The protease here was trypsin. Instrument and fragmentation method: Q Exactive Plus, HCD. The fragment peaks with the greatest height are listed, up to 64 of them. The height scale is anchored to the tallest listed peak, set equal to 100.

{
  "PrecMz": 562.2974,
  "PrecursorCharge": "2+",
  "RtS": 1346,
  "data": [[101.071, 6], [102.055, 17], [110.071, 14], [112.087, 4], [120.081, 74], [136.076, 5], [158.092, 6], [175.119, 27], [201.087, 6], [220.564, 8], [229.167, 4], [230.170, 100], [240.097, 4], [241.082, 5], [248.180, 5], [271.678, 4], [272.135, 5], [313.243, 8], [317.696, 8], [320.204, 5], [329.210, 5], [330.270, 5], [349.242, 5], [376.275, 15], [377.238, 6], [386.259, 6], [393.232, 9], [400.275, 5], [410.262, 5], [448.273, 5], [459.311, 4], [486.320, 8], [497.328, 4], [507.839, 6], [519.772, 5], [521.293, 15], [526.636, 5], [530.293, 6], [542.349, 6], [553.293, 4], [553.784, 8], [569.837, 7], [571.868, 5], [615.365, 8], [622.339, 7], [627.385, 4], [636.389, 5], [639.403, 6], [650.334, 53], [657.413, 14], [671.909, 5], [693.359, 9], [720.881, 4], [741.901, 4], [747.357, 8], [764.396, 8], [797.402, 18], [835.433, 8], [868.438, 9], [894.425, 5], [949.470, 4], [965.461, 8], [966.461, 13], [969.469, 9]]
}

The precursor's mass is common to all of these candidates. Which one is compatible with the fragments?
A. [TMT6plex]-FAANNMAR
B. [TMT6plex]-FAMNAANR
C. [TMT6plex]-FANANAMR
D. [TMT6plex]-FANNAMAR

Choice B ([TMT6plex]-FAMNAANR). Totals of matched b and y ions: 5 for A, 8 for B, 5 for C and 5 for D.

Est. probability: 99%
Peak labels: {"imm(R-NH3)": 112.087, "imm(F)": 120.081, "y1-NH3+": 158.092, "y1+": 175.119, "tag ion": 230.170, "y2-NH3+": 272.135, "a1+": 349.242, "b1+": 377.238, "b2+": 448.273, "p-H2O++": 553.293, "p-NH3++": 553.784, "b4+": 693.359, "y7+": 747.357, "b5+": 764.396, "b6+": 835.433, "b7+": 949.470}